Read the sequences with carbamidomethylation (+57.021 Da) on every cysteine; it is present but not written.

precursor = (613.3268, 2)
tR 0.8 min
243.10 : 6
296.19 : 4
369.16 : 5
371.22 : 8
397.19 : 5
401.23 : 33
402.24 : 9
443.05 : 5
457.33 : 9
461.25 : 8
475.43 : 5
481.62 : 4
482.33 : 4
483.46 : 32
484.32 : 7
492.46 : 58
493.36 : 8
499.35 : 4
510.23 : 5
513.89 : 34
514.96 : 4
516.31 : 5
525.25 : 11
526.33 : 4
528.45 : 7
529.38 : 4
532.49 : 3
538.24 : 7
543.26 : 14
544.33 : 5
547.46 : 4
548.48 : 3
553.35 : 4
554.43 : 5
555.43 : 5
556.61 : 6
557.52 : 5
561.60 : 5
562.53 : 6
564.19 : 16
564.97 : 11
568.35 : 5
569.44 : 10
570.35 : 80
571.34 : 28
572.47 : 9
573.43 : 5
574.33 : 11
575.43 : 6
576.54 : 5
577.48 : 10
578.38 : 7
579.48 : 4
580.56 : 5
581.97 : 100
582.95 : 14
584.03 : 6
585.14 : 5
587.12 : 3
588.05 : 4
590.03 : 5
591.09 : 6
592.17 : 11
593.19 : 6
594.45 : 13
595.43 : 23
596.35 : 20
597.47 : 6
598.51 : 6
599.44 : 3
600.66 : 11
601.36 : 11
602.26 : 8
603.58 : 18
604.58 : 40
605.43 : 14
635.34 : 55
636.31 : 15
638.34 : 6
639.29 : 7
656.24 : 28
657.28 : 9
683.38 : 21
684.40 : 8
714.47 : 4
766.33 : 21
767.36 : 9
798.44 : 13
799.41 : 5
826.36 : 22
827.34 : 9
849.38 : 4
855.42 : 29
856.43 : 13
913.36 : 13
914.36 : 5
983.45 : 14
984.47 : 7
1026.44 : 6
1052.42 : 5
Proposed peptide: LEQGDLPANLR
Chance of being right: 0.99
Chemical formula: C52H88N16O18
Precursor mass error: -5.9 ppm
Share of listed intensity explained: 37%
Backbone bonds with an ion: 6 of 10
Neutral mass: 1224.639 Da
Peak assignments: 243.10 -> b2; 371.22 -> b3; 402.24 -> y3; 483.46 -> y9-H2O^2; 492.46 -> y9^2; 525.25 -> b5-H2O; 526.33 -> b5-H2O isotope; 543.26 -> b5; 544.33 -> b5 isotope; 570.35 -> y5; 571.34 -> y5 isotope; 604.58 -> parent-H2O^2; 638.34 -> b6-H2O; 639.29 -> b6-NH3; 656.24 -> b6; 657.28 -> b6 isotope; 683.38 -> y6; 684.40 -> y6 isotope; 798.44 -> y7; 799.41 -> y7 isotope; 855.42 -> y8; 856.43 -> y8 isotope; 983.45 -> y9; 984.47 -> y9 isotope

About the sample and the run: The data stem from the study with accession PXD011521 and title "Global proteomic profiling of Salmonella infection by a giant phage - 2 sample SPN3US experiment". Proteolysis: trypsin. MS instrument: LTQ Orbitrap Velos. MS2 resolution: low (0.5 m/z tolerance).